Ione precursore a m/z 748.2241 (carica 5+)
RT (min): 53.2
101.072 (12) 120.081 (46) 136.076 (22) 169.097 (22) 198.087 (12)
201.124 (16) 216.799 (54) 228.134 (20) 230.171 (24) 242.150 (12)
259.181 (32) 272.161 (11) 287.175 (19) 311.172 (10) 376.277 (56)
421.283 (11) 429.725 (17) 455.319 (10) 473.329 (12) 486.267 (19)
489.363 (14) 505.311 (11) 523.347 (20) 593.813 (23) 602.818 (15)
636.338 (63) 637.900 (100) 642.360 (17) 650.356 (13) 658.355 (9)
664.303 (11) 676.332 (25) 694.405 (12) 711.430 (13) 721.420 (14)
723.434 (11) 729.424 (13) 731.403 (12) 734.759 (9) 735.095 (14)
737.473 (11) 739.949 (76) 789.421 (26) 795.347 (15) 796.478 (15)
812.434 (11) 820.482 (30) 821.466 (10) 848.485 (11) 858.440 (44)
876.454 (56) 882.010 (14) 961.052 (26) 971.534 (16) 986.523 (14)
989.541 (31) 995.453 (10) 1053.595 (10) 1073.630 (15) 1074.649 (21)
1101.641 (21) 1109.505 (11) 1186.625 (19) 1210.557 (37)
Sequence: [TMT6plex]-TTEDLSLQSIAFPAIGTGNLGFPK[TMT6plex]PEFAK[TMT6plex]
Assignment confidence: almost certain, 98%
Lower-ranked matches: n/a
Modified residues: a TMT 6/10/11-plex tag on the N-terminus, a TMT 6/10/11-plex tag on K24 and a TMT 6/10/11-plex tag on K29
Formula: C164[13C]12H277N36[15N]3O49
Calculated mass: 3736.0696 Da
Explained intensity: 55%
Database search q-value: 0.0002
Assignments:
* 637.900 = y7^2+
* 739.949 = y9^2+
* 376.277 = y1
* 876.454 = b6
* 120.081 = immonium F
* 858.440 = b6-H2O
* 989.541 = b7
* 820.482 = y5
* 961.052 = y14^2+
* 789.421 = b5
* 676.332 = b4
* 230.171 = cleaved tag
* 169.097 = int(PA)
* 1101.641 = y17^2+
* 228.134 = int(NL)
* 1186.625 = b9-H2O
* 201.124 = int(LS)
* 971.534 = b7-H2O
* 796.478 = y10^2+
* 735.095 = y17^3+ M+1
* 882.010 = y12^2+
* 711.430 = y8^2+
* 242.150 = int(LQ)
* 101.072 = immonium Q
* 723.434 = y4
* 272.161 = int(SIA)
* 455.319 = int(PK[TMT6plex])
* 734.759 = y17^3+

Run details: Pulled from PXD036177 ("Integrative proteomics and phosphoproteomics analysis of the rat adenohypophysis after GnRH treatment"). Organism of origin: Rattus norvegicus. The sample: material: adenohypophysis; multiplexed conditions: negative control and GnRH (gonadorelin) treated. Proteins were digested with trypsin. Spectra were acquired by HCD fragmentation; the instrument was Q Exactive HF.